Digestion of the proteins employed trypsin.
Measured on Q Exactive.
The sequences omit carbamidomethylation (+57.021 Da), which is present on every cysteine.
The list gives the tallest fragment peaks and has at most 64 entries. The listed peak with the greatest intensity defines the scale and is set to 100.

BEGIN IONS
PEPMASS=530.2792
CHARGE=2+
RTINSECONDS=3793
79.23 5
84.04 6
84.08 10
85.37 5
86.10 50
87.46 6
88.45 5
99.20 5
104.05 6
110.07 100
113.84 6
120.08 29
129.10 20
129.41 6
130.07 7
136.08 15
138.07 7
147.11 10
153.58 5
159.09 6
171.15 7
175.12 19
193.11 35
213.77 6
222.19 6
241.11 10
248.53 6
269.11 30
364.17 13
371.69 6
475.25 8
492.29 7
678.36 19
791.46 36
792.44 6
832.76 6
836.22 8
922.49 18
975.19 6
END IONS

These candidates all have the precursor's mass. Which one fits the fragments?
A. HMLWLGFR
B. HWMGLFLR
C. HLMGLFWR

Candidate A, HMLWLGFR. b and y ion matches: 6 for A, 2 for B and 3 for C.

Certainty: confident, 99%
Peak identities: 175.12 = y1, 492.29 = y4, 678.36 = y5, 791.46 = y6, 922.49 = y7, 269.11 = b2, 364.17 = b3-H2O, 241.11 = a2, 86.10 = L/I immonium, 104.05 = M immonium, 110.07 = H immonium, 120.08 = F immonium, 159.09 = W immonium